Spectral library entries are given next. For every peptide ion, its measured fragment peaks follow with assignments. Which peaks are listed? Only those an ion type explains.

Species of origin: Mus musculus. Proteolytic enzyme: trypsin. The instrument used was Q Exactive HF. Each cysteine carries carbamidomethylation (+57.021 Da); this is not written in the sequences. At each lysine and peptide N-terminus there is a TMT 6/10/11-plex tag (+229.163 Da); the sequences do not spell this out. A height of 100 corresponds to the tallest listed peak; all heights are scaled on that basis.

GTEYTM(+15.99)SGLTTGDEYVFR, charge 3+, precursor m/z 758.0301
	517.283 <100%> "b3"
	680.347 <60%> "b4"
	230.170 <53%> "tag ion"
	713.363 <48%> "y5"
	781.395 <47%> "b5"
	136.076 <46%> "immonium Y"
	763.384 <46%> "b5-18"
	175.119 <38%> "y1"
	885.411 <33%> "y7"
	1087.509 <30%> "y9"
	652.352 <25%> "a4"
	584.320 <25%> "y4"
	986.459 <25%> "y8"
	305.161 <18%> "y2-17"
	489.288 <18%> "a3"
	1008.484 <15%> "b8-64"
	388.240 <14%> "b2"
	322.188 <14%> "y2"
	753.399 <13%> "a5"
	120.081 <13%> "immonium F"
	217.065 <12%> "int. M(+15.99)S-18"
	302.098 <11%> "int. GDE"
	158.093 <10%> "y1-17"
	1072.482 <9%> "b8"
	274.104 <9%> "int. TGD"
	421.257 <8%> "y3"
	828.389 <8%> "y6"
	864.432 <8%> "b6-64"
	951.462 <8%> "b7-64"
	928.433 <8%> "b6"
	293.113 <7%> "int. EY"
	247.108 <7%> "int. YT-18"
	173.056 <6%> "int. GD"
	235.075 <6%> "int. M(+15.99)S"
	695.352 <5%> "y5-18"
	465.162 <5%> "int. GDEY"
	287.192 <5%> "b1"
	265.118 <5%> "int. YT"
Posterior probability: 99%